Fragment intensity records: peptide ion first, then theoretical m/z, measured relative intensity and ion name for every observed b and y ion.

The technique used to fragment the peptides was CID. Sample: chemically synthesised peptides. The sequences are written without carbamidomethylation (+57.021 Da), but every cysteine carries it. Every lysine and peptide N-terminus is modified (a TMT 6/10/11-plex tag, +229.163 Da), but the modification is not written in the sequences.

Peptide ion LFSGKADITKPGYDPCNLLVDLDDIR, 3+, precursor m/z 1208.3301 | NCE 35
403.230 2 y3+
490.323 2 b2+
589.353 5 b7++
631.341 10 y5+
746.368 3 y6+
845.436 3 y7+
860.914 4 y14++
875.048 20 b10++
889.425 1 y15++
937.951 5 y16++
952.085 1 b12++
958.520 2 y8+
991.634 3 b5+
1033.616 4 b13++
1062.671 2 b6+
1071.604 3 y9+
1091.130 100 b14++
1116.580 4 y17++
1167.104 8 y18++
1177.698 24 b7+
1185.647 6 y10+
1223.646 10 y19++
1276.693 2 b17++
1281.160 1 y20++
1290.782 4 b8+
1316.678 1 y21++
1333.235 2 b18++
1389.777 6 b19++
1391.830 3 b9+
1439.311 6 b20++
1442.731 76 y12+
1496.825 24 b21++
1523.818 1 y23++
1553.367 4 b22++
1557.758 3 y13+
1610.880 13 b23++
1640.868 3 y25++
1668.394 31 b24++
1720.821 2 y14+
1724.936 5 b25++
1749.088 5 b10+
1777.843 1 y15+
1874.895 8 y16+

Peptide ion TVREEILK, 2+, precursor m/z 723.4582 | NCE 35
331.218 16 b1+
358.219 2 b4++
376.276 99 y1+
422.740 8 b5++
430.286 14 b2+
479.282 6 b6++
489.360 47 y2+
508.819 8 y6++
535.824 12 b7++
558.353 32 y7++
586.387 35 b3+
602.444 100 y3+
731.486 29 y4+
844.473 84 b5+
860.529 46 y5+
957.557 31 b6+
1016.630 8 y6+
1070.641 70 b7+
1115.699 6 y7+

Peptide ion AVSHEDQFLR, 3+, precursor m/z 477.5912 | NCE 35
175.119 10 y1+
282.169 2 y4++
288.203 9 y2+
301.207 6 b1+
312.687 67 b4++
377.208 65 b5++
400.276 21 b2+
404.203 1 y6++
435.271 100 y3+
487.308 62 b3+
498.751 27 b7++
516.249 2 y8++
563.330 50 y4+
565.783 2 y9++
572.285 24 b8++
624.367 21 b4+
628.827 11 b9++
678.357 82 y5+
807.400 66 y6+
868.436 1 b6+

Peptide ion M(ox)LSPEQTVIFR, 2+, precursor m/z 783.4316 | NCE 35
377.206 100 b1+
435.271 5 y3+
490.290 100 b2+
534.340 10 y4+
577.322 33 b3+
635.388 5 y5+
674.374 10 b4+
763.446 38 y6+
803.417 19 b5+
931.476 5 b6+
989.541 67 y8+
1032.523 10 b7+
1076.573 43 y9+
1131.592 14 b8+
1189.658 48 y10+
1244.676 10 b9+
1391.744 10 b10+

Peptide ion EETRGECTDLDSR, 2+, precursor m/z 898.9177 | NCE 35
262.151 20 y2+
359.213 1 b1+
488.255 4 b2+
490.262 25 y4+
605.289 2 y5+
654.290 11 b9++
655.294 8 y11++
706.337 2 y6+
710.832 2 b10++
719.815 9 y12++
745.404 7 b4+
768.346 12 b11++
802.426 5 b5+
811.862 6 b12++
866.367 11 y7+
931.468 8 b6+
1052.431 8 y9+
1091.499 1 b7+
1192.547 2 b8+
1307.573 59 b9+
1309.580 6 y11+
1420.658 3 b10+
1438.623 4 y12+
1535.685 100 b11+
1622.717 2 b12+